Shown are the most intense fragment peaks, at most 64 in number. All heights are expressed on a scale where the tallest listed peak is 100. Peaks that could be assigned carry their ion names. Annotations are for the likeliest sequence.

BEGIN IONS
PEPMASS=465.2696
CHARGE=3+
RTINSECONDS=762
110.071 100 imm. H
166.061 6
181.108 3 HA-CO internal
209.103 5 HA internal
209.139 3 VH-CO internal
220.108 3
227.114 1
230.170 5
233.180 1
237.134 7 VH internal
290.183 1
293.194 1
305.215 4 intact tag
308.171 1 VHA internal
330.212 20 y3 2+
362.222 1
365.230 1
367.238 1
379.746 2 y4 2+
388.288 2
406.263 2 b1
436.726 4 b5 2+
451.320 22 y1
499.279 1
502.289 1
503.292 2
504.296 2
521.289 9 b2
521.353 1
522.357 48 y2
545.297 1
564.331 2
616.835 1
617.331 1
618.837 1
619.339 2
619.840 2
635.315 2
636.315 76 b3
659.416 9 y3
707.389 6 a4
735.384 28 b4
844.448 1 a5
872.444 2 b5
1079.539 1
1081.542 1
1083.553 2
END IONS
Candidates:
* (tmtpro)-TDDVHAK(tmtpro): near certain, 99%
Modified residues: a TMTpro tag on the N-terminus and a TMTpro tag on K7 | Precursor mass error: +0.8 ppm | Share of listed intensity explained: 88% | Source protein: ATP-dependent RNA helicase DDX1 (DDX1, Q92499) | Location: 466-472 | Protein's organism: Homo sapiens | Order not fixed by the main ion series: none

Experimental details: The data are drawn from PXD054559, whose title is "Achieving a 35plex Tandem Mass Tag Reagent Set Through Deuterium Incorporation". Sample source (organism): Homo sapiens. Conditions of this sample: material: cells. Enzyme: trypsin. Tandem mass spectra were obtained by HCD.